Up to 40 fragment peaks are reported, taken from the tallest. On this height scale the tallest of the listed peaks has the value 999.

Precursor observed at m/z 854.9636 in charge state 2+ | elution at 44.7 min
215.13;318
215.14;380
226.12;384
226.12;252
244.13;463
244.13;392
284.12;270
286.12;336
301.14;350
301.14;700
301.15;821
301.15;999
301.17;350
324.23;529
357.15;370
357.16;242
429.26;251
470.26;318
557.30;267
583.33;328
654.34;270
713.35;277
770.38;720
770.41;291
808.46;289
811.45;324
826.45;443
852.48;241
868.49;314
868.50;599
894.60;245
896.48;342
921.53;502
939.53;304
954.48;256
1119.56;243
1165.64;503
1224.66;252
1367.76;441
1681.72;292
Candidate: ATPLLMQALPMGALPQG (90%)
Mods: none | Molecular formula: C76H129N19O21S2 | Mass error: +4.4 ppm | Intensity explained: 29% | Cleavages seen: 3 of 16 | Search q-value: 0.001 | Protein match: HLA class II histocompatibility antigen gamma chain (CD74, P04233) | Location: 110-126 | Organism: Homo sapiens | Observed mass: 1707.913 Da
What each peak is: y(3) at 301.15 | y(8) at 770.38 | internal-PLL at 324.23 | b(9)-H2O at 921.53 | b(8) at 826.45 | internal-PMG at 286.12 | internal-PLLMQ at 583.33 | b(9) at 939.53 | y(3)-NH3 at 284.12 | internal-PMGA at 357.16

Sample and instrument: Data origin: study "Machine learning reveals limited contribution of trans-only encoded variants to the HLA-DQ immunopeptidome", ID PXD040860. The sample was obtained from Homo sapiens. Recorded for this sample: run type: fraction series; strain: IHW09013; material: HLA-homozygous B lymphoblastoid cells; medium: RPMI with 15% fetal bovine serum and sodium pyruvate; extract: HLA-DQ-bound peptides (SPVL3 antibody affinity eluate); fraction: RP-HPLC fraction 26. A protease was not used on the sample before the peptides were measured. Acquired on TripleTOF 5600.